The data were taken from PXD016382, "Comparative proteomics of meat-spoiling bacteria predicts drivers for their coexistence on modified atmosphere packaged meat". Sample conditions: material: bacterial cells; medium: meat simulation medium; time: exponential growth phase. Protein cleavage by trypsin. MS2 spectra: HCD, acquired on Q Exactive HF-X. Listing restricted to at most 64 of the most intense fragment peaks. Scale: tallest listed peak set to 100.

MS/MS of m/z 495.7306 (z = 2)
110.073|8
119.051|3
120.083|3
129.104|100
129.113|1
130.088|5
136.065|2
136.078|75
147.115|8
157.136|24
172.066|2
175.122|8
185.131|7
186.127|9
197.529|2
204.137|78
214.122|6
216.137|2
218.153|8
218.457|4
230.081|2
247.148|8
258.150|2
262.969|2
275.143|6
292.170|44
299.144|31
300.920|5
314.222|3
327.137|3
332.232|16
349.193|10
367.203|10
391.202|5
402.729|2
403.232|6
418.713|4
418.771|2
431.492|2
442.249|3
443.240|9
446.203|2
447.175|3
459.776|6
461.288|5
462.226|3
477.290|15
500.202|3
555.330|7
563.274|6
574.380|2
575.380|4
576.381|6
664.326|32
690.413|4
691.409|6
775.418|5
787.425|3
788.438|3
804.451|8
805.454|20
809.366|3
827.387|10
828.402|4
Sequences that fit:
- YYTTDEAK	95%
Cleavages seen: 6 of 7
Observed mass: 989.447 Da
Cleavage: one end was not made by the enzyme
Fragment annotation: 147.12 y(1) | 218.15 y(2) | 462.23 y(4) | 563.27 y(5) | 664.33 y(6) | 827.39 y(7) | 327.14 b(2) | 129.10 y(1)-H2O | 130.09 y(1)-NH3 | 809.37 y(7)-H2O | 299.14 a(2) | 447.18 internal TTDE | 136.08 immonium Y